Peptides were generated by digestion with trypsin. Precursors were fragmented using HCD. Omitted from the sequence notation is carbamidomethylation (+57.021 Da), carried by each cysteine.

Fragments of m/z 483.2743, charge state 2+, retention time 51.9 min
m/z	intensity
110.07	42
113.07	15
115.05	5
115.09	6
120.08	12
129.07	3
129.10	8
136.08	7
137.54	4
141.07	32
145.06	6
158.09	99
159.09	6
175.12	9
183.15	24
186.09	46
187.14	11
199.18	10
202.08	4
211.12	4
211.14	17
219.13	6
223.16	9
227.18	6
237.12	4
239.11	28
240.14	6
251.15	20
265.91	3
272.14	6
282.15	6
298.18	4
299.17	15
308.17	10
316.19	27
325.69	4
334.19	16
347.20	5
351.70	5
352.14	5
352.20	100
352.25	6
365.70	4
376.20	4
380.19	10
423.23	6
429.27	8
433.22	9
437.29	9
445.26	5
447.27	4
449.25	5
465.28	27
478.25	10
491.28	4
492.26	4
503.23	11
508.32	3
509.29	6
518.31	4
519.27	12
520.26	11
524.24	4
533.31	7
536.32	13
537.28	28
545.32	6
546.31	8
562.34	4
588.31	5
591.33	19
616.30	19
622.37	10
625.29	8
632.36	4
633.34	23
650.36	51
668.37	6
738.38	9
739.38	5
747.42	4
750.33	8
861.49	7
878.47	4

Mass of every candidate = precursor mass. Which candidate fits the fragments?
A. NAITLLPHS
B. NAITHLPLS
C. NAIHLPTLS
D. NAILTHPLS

B. Looking at matched b and y ions, we get 2 for A, 9 for B, 4 for C and 7 for D.

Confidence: good
Peak identities: 110.07 immonium H, 158.09 a2, 186.09 b2, 219.13 y2, 282.15 b3-NH3, 298.18 y3-H2O, 299.17 b3, 316.19 y3, 325.69 b6++, 334.19 internal ITH-H2O, 352.20 internal ITH, 365.70 b7-NH3++, 423.23 internal AITH, 429.27 y4, 465.28 internal ITHL, 509.29 a5, 519.27 b5-H2O, 520.26 b5-NH3, 537.28 b5, 622.37 a6, 632.36 b6-H2O, 633.34 b6-NH3, 650.36 b6, 747.42 b7